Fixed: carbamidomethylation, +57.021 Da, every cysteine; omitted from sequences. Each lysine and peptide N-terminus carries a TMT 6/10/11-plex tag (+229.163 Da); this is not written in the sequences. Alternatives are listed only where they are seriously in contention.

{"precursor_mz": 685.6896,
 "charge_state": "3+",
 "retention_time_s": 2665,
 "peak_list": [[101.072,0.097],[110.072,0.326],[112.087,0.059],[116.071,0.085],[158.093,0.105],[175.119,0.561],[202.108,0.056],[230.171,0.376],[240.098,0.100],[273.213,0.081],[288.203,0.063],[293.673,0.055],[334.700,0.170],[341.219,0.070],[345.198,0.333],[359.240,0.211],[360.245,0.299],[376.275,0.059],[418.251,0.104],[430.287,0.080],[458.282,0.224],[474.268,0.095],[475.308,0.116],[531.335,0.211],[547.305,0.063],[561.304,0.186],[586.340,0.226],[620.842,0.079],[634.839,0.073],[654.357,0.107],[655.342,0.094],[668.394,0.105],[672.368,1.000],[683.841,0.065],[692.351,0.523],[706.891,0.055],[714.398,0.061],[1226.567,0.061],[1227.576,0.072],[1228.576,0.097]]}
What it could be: {"DKW[Dioxidation]SNFDPTGLER": "85%", "something unlisted": "15%"}
Elemental formula: C85[13C]8H141N21[15N]2O29
Calculated mass: 2054.0475 Da
Error: -0.2 ppm
Bonds covered: 6 of 12
Residues the ladder does not order: K2-N5, P8-T9, G10-E12
Peak labels:
175.119: y1
474.268: y4
672.368: y6
345.198: b1
561.304: b5++
634.839: b6++
692.351: b7++
158.093: y1-NH3
654.357: y6-H2O
655.342: y6-NH3
683.841: b7-NH3++
112.087: imm R-NH3
230.171: intact tag

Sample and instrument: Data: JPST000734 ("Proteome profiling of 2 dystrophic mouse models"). Biological source: Mus musculus. The sample: strain: C57BL/6 background; material: tibialis anterior muscle; health: mixed: healthy and Duchenne muscular dystrophy models; time: 16 weeks of age; multiplexed genotypes: wild type, mdx, mdx52 (3 mice each); fraction: IEF fraction 47. The proteins underwent trypsin digestion. How were the spectra acquired? On Q Exactive, using HCD.